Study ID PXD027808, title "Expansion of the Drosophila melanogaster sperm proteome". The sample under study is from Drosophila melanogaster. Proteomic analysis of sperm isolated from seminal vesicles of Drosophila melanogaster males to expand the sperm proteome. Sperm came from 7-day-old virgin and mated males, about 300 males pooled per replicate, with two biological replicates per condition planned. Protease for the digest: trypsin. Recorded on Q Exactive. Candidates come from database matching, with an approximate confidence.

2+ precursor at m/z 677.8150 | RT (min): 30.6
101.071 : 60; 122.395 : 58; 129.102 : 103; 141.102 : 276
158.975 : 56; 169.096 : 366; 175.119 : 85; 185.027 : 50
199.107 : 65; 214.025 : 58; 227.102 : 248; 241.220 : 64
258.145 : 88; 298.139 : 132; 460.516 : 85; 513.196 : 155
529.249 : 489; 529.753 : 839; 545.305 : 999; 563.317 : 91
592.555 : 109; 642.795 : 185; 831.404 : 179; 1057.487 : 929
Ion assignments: y1 = 175.12; y5 = 545.31; y8 = 831.40; y10 = 1057.49; y10 2+ = 529.25; b2 = 169.10; b3 = 298.14; a2 = 141.10; internal PE-CO = 199.11; internal PE = 227.10; internal PEGND = 513.20
Match: APEPEGNDPATTR (probable, 90%)
Precursor mass error: -0.5 ppm | Share of listed intensity explained: 68% | Backbone bonds with an ion: 5 of 12 | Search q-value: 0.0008 | Measured neutral mass: 1353.615 Da